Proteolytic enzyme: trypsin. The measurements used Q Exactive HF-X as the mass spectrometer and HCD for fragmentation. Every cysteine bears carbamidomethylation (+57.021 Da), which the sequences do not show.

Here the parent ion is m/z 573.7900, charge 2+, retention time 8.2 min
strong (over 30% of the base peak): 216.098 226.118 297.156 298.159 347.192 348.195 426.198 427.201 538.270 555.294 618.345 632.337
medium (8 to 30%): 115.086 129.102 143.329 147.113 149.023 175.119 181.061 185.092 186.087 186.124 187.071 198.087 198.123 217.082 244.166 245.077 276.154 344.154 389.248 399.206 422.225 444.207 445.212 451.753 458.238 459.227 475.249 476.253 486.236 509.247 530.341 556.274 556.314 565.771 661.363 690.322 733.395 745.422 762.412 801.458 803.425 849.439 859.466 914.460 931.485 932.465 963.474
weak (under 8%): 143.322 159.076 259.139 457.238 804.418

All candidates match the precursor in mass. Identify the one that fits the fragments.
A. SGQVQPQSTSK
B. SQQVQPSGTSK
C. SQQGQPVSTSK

Result: C, SQQGQPVSTSK. The b and y ions that match come to 2 for A, 5 for B and 7 for C.

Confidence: almost certain, 99%
Fragment annotation:
mz,ion
129.10,y1-H2O
147.11,y1
198.09,b2-H2O
216.10,b2
344.15,b3
422.23,y4
457.24,y9-H2O++
618.35,y6
803.43,y8
914.46,y9-NH3
931.49,y9